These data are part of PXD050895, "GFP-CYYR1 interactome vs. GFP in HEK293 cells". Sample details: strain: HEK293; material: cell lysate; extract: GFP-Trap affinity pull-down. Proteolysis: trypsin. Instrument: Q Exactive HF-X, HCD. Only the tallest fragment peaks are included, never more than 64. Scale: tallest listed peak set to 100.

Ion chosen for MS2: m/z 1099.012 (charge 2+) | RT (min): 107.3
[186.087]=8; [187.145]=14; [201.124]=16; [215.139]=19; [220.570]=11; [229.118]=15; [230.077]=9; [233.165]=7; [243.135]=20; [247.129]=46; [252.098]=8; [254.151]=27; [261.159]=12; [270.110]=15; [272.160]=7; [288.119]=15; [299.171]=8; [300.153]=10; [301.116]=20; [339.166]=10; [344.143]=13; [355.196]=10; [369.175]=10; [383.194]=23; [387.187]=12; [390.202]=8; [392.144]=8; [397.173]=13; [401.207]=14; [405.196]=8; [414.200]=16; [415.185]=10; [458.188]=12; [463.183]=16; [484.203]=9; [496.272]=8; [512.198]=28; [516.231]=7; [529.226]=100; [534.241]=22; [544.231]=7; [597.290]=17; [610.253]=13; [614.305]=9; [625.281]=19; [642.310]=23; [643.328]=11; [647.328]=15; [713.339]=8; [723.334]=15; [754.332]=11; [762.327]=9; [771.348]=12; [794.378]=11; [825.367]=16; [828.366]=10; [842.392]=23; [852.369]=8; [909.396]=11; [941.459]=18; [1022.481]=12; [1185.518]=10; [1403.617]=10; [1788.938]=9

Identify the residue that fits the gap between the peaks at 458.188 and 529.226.
Difference 71.038, in line with alanine (A) (residue mass 71.037).

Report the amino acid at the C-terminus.
Residue: aspartate (D).

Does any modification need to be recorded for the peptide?
No, none.

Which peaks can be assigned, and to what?
y2 247.129 | y4 405.196 | y5 534.241 | y6 647.328 | y7 794.378 | b2 229.118 | b3 344.143 | b4 458.188 | b5 529.226 | b6 642.310 | b7 771.348 | b8 842.392 | b9 941.459 | b11 1185.518 | b13 1403.617 | y4-H2O 387.187 | y5-H2O 516.231 | b5-NH3 512.198 | b6-NH3 625.281 | b7-NH3 754.332 | b8-NH3 825.367 | a2 201.124 | int(NA) 186.087 | int(TL-CO) 187.145 | int(TL) 215.139 | int(DN) 230.077 | int(FL-CO) 233.165 | int(IE) 243.135 | int(GTL-H2O) 254.151 | int(FL) 261.159 | int(EGT-H2O) 270.110 | int(GTL) 272.160 | int(EGT) 288.119 | int(NAI) 299.171 | int(EAV) 300.153 | int(DNA) 301.116 | int(FLE) 390.202 | int(DEF) 392.144 | int(LDNA) 414.200 | int(EAVD) 415.185 | int(DEFA) 463.183

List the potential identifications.
DLDNAIEAVDEFAFLEGTLD (0.99)

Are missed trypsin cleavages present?
Zero missed sites.

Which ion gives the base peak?
m/z 529.226: b5, the first 5 residues (DLDNA), charge 1+.

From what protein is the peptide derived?
DNA polymerase epsilon subunit 4 (POLE4, Q9NR33), residues 98 to 117.

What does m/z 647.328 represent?
Ion y6 is the peak at m/z 647.328: the last 6 residues (LEGTLD), charge 1+.